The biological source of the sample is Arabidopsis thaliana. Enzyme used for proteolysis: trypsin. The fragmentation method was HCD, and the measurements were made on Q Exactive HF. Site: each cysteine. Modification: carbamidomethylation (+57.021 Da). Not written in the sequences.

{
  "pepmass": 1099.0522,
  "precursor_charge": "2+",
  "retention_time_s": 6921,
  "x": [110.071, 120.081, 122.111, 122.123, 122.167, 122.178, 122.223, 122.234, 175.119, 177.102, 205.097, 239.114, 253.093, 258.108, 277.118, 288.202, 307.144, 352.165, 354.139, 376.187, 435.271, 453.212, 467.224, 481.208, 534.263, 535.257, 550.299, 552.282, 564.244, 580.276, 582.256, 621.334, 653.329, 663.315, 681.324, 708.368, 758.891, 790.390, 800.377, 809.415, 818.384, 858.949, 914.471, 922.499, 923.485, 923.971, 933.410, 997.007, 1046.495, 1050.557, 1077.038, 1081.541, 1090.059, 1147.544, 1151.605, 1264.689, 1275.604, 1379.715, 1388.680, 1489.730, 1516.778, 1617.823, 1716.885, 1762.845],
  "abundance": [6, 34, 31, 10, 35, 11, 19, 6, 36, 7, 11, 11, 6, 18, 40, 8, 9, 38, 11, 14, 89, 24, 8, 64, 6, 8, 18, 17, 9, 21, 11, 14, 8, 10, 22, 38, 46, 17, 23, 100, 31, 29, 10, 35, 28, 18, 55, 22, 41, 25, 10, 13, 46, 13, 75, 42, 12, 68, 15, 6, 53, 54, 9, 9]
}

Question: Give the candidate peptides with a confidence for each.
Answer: GFFEVTHDITQLTSADFLR - confident

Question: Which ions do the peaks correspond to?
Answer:
110.07 → H immonium
120.08 → F immonium
175.12 → y1
177.10 → a2
205.10 → b2
239.11 → internal TH
253.09 → internal HD
277.12 → internal FE
288.20 → y2
352.17 → b3
354.14 → internal THD
376.19 → internal FEV
435.27 → y3
453.21 → a4
467.22 → internal EVTH
481.21 → b4
550.30 → y4
552.28 → a5
580.28 → b5
621.33 → y5
653.33 → a6
663.32 → b6-H2O
681.32 → b6
708.37 → y6
758.89 → y13++
790.39 → a7
800.38 → b7-H2O
809.42 → y7
818.38 → b7
858.95 → y15++
914.47 → y16-H2O++
922.50 → y8
933.41 → b8
997.01 → y17++
1046.50 → b9
1050.56 → y9
1147.54 → b10
1151.61 → y10
1264.69 → y11
1275.60 → b11
1379.72 → y12
1388.68 → b12
1489.73 → b13
1516.78 → y13
1617.82 → y14
1716.89 → y15

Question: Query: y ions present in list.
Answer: y1, y2, y3, y4, y5, y6, y7, y8, y9, y10, y11, y12, y13, y14, y15 and y17.

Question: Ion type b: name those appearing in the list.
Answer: b2, b3, b4, b5, b6, b7, b8, b9, b10, b11, b12 and b13.